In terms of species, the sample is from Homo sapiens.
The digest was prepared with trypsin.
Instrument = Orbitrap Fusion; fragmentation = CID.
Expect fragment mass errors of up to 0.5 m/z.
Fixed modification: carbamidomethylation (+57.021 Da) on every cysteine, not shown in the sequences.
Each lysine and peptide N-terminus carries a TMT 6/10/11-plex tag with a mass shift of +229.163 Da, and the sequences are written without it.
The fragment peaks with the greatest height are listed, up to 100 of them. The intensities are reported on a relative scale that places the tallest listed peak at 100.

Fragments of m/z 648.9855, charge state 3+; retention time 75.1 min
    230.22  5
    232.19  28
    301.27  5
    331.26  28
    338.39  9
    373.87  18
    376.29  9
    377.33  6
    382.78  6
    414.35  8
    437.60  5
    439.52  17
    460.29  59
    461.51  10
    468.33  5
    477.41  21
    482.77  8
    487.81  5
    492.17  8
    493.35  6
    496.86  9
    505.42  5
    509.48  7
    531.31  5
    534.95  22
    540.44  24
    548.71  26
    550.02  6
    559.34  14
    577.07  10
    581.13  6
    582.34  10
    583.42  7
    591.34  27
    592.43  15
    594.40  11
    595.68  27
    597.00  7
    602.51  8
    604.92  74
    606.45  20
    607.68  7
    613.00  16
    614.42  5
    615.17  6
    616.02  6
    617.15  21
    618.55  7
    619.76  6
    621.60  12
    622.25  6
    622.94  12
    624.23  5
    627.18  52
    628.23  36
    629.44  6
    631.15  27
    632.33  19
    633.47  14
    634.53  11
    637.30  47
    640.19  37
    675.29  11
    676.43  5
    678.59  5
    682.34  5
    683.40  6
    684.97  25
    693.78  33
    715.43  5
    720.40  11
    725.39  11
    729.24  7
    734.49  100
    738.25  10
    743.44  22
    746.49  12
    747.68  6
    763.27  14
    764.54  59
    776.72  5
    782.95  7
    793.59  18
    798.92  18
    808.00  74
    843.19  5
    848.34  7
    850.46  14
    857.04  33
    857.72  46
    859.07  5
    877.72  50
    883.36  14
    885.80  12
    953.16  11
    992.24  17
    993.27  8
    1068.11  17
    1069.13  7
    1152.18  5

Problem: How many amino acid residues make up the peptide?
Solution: Peptide length = 15 residues.

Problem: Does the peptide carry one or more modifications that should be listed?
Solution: Yes, it has oxidation on M9.

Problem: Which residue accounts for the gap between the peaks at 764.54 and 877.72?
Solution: Delta = 113.18; match: leucine or isoleucine (L/I) (residue mass 113.08).

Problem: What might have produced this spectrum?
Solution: FTQSALDCM[+15.9949]SVEVGR 0.99

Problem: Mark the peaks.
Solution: 232.19 y2, 331.26 y3, 460.29 y4, 477.41 y8^2, 487.81 b7-H2O^2, 496.86 b7^2, 534.95 y9^2, 559.34 y5, 577.07 b8^2, 591.34 y10^2, 606.45 b3, 627.18 y11^2, 684.97 b10-H2O^2, 693.78 b10^2, 734.49 y13^2, 743.44 b11^2, 746.49 b5-H2O, 747.68 b5-H2O iso1, 764.54 b5, 793.59 y7, 798.92 b12-H2O^2, 808.00 b12^2, 857.72 b13^2, 877.72 b6

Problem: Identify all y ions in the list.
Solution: y2, y3, y4, y5, y7, y8, y9, y10, y11 and y13.

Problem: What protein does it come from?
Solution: Dynactin subunit 1 (DCTN1, Q14203), residues 752 to 766.

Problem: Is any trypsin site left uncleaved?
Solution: No missed cleavages.